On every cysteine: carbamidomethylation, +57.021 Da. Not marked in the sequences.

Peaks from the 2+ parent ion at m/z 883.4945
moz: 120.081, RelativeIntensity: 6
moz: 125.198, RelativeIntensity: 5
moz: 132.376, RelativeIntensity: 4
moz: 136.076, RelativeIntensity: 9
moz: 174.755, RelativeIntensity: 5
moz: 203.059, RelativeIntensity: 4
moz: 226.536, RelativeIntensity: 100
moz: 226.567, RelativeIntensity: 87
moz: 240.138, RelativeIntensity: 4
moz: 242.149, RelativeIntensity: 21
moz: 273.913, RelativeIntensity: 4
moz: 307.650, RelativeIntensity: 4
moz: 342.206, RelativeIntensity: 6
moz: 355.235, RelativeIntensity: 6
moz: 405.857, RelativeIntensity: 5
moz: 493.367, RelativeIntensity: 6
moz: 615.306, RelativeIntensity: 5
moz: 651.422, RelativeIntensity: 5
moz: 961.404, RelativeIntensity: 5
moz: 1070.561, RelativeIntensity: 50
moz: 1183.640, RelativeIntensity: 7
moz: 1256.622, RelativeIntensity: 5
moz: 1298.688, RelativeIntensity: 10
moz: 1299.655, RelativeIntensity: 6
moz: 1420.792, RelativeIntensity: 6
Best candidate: IQLLDLPGIVEGASQGR
Posterior probability: 90%
Alternatives: n/a
Molecular formula: C77H132N22O25
Monoisotopic mass: 1764.9734 Da
Intensity explained: 27%
Cleavages seen: 5 of 16
Order not shown by the fragments: I1-Q2, P7-R17
Peak labels: y11 at 1070.561, b2 at 242.149, y13 at 1298.688, y12 at 1183.640, b3 at 355.235, int LLD at 342.206

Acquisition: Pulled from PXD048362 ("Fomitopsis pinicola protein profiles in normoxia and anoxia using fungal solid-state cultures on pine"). The biological source of the sample is Fomitopsis pinicola. Proteins were proteolysed with trypsin. MS used: Orbitrap Exploris 480.